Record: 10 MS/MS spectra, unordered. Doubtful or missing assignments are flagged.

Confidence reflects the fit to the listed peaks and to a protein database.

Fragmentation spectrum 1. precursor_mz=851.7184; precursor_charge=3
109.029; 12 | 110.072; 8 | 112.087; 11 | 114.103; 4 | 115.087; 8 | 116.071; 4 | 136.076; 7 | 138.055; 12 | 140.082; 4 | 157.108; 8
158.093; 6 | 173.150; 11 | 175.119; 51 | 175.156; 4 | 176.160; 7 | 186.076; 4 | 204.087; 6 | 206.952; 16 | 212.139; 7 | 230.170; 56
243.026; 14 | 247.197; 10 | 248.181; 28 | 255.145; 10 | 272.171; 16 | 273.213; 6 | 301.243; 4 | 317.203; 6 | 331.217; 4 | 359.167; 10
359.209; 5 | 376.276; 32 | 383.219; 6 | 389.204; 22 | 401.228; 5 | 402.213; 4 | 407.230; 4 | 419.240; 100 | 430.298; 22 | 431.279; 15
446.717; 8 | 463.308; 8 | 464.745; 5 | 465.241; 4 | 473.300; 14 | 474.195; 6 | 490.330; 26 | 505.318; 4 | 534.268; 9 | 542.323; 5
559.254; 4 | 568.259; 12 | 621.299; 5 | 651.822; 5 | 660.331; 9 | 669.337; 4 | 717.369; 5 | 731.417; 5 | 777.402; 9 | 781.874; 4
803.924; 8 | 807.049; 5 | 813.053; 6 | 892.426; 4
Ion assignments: nothing assigned
Sequences that fit: none found

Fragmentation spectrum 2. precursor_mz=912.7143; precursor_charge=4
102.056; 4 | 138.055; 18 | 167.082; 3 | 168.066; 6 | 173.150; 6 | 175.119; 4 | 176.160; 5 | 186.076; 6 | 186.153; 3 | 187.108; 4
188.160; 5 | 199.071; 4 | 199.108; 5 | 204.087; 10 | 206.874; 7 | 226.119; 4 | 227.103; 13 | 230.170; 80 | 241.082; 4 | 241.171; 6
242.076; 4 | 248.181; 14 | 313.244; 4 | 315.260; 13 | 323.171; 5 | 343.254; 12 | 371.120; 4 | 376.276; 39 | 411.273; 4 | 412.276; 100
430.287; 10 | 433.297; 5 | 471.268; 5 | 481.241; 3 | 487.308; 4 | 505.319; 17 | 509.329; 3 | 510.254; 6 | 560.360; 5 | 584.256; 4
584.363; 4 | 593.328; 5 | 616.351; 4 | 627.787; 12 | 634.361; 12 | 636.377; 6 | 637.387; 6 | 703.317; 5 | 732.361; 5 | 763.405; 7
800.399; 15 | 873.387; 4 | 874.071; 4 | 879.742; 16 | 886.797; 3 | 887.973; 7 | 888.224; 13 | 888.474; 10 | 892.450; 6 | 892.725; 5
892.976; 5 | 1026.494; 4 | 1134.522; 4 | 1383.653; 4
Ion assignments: nothing assigned
Sequences that fit: none found

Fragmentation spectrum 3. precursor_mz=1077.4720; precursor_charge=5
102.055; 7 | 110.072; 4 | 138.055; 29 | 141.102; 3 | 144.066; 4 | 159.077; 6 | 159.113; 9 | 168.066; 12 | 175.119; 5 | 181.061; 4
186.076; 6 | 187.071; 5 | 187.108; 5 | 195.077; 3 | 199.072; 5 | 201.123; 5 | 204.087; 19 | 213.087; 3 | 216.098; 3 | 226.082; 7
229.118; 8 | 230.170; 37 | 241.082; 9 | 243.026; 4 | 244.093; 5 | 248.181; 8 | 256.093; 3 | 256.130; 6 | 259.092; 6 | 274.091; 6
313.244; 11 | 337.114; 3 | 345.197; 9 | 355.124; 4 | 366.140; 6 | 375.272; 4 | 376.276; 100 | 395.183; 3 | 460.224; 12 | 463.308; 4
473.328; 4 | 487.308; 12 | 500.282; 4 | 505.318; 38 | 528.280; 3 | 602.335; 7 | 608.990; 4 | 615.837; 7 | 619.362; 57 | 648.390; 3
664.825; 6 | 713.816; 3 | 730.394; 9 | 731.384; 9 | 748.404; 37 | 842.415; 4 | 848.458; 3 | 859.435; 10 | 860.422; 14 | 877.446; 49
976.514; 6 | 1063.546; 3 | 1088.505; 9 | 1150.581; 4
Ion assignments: nothing assigned
Sequences that fit: unassigned

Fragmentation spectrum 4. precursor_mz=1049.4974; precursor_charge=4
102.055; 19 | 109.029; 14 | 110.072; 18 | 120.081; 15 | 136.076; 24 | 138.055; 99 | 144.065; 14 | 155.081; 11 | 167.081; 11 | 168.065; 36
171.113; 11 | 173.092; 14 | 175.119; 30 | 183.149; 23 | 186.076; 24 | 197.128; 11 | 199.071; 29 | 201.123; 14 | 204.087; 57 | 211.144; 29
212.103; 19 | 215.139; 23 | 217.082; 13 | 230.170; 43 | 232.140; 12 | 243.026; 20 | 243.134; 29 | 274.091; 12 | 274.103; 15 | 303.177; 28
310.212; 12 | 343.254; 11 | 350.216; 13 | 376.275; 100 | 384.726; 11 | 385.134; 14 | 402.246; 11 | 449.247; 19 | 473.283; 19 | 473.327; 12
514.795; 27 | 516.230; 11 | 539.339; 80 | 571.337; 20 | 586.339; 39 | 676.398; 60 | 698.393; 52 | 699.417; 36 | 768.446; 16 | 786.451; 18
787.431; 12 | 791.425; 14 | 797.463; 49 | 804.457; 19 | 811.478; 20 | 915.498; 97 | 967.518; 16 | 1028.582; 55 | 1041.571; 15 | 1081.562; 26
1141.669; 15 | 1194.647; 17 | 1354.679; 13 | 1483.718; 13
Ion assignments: nothing assigned
Sequences that fit: none found

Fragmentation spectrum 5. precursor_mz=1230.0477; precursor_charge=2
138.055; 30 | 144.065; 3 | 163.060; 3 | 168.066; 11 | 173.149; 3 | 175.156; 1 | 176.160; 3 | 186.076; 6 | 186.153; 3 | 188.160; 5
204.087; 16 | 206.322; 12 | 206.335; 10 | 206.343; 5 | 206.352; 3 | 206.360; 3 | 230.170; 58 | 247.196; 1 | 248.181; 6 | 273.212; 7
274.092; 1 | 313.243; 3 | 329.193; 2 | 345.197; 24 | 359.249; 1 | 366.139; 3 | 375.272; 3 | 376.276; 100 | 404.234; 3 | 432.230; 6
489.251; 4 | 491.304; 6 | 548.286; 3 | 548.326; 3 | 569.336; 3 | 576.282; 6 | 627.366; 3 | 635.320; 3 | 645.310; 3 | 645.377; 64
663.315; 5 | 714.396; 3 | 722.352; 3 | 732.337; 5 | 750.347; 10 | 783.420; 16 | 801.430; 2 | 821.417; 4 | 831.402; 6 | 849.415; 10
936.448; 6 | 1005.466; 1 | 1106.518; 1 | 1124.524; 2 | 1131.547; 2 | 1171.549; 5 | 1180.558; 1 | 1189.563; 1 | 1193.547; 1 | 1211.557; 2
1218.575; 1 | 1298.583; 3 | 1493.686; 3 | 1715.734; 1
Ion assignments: nothing assigned
Sequences that fit: unidentified

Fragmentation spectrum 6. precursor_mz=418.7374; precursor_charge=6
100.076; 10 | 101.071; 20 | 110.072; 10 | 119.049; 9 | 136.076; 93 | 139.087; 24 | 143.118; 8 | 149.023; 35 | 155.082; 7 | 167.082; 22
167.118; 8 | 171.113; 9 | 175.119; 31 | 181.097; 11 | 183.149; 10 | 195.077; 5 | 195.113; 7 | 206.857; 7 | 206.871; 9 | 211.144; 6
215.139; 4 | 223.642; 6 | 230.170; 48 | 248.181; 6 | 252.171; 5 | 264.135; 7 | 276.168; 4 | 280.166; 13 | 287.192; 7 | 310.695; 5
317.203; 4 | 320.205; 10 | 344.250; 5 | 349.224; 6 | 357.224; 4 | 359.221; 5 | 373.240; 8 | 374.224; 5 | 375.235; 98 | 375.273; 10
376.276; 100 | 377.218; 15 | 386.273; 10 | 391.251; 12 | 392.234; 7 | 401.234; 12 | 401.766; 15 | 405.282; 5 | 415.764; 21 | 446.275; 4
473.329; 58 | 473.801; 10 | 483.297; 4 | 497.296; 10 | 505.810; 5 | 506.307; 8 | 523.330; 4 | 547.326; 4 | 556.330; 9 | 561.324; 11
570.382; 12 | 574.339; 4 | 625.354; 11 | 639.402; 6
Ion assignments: 376.276 y1 +K(+229.16), 473.329 y2 +P, 570.382 y3 +P, 386.273 b1 +(+229.16)-R, 523.330 b2 +H, 310.695 b3(2+) +P, 359.221 b4(2+) +P, 415.764 b5(2+) +L, 497.296 b6(2+) +Y, 561.324 b7(2+) +Q, 625.354 b9(2+) +AG, 639.402 y4-H3PO4, 320.205 y4-H3PO4(2+), 473.801 y7-H3PO4(2+), 506.307 b2-NH3, 143.118 internal GL-CO, 167.118 internal PP-CO, 171.113 internal GL, 183.149 internal PL-CO, 195.113 internal PP, 211.144 internal PL, 215.139 internal LT, 101.071 imm Q, 110.072 imm H, 136.076 imm Y, 230.170 tag ion
Sequences that fit: {"(+229.16)-RHPPLYQAGLTPPLS(+79.97)PPK(+229.16)": "95%"}
Share of listed intensity explained: 53%

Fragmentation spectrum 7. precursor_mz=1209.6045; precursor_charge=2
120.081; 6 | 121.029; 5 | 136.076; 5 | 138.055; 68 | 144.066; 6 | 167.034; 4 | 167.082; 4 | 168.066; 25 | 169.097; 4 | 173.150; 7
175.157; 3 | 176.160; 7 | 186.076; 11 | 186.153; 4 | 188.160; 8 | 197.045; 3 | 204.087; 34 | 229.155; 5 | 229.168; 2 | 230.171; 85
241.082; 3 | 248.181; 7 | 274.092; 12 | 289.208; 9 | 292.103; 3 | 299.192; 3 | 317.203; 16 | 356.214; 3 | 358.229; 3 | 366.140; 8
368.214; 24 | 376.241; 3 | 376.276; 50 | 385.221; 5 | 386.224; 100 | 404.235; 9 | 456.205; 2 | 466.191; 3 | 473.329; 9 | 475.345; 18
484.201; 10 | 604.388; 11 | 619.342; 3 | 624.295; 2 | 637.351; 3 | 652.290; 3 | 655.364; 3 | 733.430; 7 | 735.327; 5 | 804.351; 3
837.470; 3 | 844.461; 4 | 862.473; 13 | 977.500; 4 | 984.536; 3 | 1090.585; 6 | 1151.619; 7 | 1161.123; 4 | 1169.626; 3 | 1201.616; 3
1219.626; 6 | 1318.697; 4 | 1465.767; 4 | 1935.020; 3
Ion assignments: 376.276 y1 +K(+229.16), 475.345 y2 +V, 604.388 y3 +E, 733.430 y4 +E, 862.473 y5 +E, 977.500 y6 +D, 1090.585 y7 +L, 1219.626 y8 +E, 1318.697 y9 +V, 1465.767 y10 +F, 1935.020 y15, 317.203 b1 +(+229.16)-S, 484.201 b2 +S(+79.97), 652.290 b4 +PA, 844.461 y5-H2O, 1201.616 y8-H2O, 386.224 b2-H3PO4, 466.191 b2-H2O, 655.364 b5-H3PO4, 735.327 b5-H2O, 289.208 a1, 456.205 a2, 624.295 a4, 169.097 internal PA, 120.081 imm F, 230.171 tag ion
Sequences that fit: {"(+229.16)-SS(+79.97)PATSLFVELDEEEVK(+229.16)": "98%"}
Share of listed intensity explained: 54%

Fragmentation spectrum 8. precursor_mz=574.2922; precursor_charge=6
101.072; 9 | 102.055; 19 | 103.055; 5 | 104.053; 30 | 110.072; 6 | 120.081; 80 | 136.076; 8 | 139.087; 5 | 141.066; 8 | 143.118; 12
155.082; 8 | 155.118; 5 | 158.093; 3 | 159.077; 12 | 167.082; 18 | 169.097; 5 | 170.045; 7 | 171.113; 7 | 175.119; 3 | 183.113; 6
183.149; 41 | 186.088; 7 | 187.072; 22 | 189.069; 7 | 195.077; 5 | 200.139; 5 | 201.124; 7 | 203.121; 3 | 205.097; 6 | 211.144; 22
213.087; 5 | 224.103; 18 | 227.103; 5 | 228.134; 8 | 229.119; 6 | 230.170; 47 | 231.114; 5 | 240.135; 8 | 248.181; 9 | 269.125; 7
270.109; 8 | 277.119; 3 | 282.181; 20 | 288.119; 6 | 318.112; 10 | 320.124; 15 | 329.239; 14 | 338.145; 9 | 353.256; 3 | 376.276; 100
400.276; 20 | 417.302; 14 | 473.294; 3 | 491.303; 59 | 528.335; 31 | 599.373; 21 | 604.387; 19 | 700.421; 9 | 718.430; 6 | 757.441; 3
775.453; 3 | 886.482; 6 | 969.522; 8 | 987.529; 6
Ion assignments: nothing assigned
Sequences that fit: no peptide assigned

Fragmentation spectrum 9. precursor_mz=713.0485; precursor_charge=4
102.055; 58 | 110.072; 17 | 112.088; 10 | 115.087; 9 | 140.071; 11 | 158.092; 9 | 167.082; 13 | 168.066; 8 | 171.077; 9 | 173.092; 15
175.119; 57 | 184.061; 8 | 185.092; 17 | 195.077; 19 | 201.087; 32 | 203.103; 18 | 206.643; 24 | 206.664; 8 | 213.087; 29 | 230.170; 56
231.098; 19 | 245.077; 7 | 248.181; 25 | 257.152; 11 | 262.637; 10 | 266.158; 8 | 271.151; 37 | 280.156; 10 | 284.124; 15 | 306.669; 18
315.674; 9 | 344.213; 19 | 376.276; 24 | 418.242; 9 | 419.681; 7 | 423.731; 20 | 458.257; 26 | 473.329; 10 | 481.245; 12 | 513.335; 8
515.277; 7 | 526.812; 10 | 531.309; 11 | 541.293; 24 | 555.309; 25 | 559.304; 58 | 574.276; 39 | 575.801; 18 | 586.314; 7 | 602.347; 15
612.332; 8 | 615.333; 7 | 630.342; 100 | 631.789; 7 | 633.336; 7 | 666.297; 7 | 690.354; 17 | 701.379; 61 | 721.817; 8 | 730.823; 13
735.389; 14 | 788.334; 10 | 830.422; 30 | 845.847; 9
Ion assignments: nothing assigned
Sequences that fit: none found

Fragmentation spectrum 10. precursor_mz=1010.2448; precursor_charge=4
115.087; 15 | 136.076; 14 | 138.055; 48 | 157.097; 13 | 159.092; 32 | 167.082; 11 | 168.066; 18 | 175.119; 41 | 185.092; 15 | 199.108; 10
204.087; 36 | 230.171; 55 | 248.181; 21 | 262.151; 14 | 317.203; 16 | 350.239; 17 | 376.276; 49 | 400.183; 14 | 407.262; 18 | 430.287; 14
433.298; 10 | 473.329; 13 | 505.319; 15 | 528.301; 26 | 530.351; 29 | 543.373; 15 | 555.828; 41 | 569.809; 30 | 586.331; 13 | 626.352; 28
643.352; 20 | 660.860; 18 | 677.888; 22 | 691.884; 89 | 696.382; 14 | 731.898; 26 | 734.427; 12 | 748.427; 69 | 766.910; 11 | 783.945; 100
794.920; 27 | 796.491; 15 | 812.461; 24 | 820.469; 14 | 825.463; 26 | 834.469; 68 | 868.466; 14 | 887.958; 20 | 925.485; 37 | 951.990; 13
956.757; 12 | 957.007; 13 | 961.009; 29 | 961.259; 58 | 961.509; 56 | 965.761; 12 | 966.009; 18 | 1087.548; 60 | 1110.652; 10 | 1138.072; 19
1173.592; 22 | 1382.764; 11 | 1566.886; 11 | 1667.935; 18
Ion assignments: nothing assigned
Sequences that fit: unknown

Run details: Biological source: Homo sapiens. The study examines how estrogen signaling in breast cancer cells acts upstream and downstream of mTORC1 by comparing phosphoproteomes of cells treated with estrogen alone or with estrogen plus the mTOR inhibitor rapamycin. The samples were TMT-labelled and pooled, and each run holds all conditions mixed. Instrument: Q Exactive.